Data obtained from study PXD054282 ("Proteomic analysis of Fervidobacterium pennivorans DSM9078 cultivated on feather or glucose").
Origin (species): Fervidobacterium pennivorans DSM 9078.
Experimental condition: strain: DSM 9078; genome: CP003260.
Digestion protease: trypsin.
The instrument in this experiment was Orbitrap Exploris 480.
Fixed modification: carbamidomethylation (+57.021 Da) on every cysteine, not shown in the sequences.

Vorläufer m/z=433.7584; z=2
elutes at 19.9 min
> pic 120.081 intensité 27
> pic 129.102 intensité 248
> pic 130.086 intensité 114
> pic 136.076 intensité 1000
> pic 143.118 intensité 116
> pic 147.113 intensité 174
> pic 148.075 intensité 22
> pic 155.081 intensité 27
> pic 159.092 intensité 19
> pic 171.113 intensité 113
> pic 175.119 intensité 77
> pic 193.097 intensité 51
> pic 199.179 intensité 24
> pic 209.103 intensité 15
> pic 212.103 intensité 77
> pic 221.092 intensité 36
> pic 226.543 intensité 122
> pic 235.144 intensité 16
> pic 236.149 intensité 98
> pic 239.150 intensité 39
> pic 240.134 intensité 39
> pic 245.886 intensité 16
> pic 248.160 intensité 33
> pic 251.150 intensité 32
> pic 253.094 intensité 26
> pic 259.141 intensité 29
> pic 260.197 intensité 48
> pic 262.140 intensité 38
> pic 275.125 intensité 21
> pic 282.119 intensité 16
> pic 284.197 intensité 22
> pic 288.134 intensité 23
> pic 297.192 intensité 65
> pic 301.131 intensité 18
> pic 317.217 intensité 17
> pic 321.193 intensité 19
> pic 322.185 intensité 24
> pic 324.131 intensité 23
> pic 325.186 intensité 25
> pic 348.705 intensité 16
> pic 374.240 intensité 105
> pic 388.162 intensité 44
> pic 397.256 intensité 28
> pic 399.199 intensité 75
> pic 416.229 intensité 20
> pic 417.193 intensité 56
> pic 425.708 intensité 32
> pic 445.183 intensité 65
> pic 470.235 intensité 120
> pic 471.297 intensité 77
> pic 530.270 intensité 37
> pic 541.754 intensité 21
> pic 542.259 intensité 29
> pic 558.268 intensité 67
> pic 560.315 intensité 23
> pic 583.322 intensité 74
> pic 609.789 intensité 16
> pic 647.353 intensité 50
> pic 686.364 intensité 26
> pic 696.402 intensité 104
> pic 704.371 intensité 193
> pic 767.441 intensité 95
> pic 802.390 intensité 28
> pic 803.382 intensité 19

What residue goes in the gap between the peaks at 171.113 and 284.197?
Gap 113.084: leucine or isoleucine (L/I), residue mass 113.084.

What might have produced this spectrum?
VALIAHDK (0.99)

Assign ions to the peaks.
y1-H2O	129.102
y1	147.113
y4	470.235
a2	143.118
y1-NH3	130.086
b2	171.113
y6	696.402
y7	767.441
y3	399.199
y5	583.322
y2	262.140
int(IAH)	322.185
int(AHD)	324.131
b3	284.197
y6++	348.705